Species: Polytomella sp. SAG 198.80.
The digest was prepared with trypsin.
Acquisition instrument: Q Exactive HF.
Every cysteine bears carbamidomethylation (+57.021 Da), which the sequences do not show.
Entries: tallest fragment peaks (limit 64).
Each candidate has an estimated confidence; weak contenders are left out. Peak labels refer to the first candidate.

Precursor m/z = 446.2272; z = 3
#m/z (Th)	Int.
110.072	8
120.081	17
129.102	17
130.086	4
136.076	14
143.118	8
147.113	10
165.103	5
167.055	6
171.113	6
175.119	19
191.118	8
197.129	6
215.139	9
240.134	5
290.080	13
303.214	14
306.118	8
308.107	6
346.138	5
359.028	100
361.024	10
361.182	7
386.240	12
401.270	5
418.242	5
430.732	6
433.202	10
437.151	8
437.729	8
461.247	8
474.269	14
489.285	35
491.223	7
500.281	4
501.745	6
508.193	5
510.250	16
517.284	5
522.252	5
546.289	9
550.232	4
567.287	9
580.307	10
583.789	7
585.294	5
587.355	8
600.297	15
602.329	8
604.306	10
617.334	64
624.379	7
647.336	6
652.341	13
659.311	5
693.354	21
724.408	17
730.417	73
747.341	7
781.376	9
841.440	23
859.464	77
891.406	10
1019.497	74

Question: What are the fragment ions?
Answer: {"y1 +K": 147.113, "y2 +R": 303.214, "y3 +D": 418.242, "y5 +QA": 617.334, "y6 +I": 730.417, "y7 +E": 859.464, "y8 +C": 1019.497, "y8^2": 510.250, "y9^2 +F": 583.789, "b2 +VA": 171.113, "y1-H2O": 129.102, "y1-NH3": 130.086, "a2": 143.118, "internal CE": 290.080, "internal FC": 308.107, "internal FCE": 437.151, "internal FCEI": 550.232, "imm. F": 120.081}

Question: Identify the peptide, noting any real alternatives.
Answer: VAFCEIQADRK
Assignment confidence: secure, 99%
Could also be: none in contention

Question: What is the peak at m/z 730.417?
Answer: m/z 730.417 is y6: the last 6 residues (IQADRK), charge 1+.

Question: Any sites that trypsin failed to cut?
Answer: Total missed: 1 (after R10).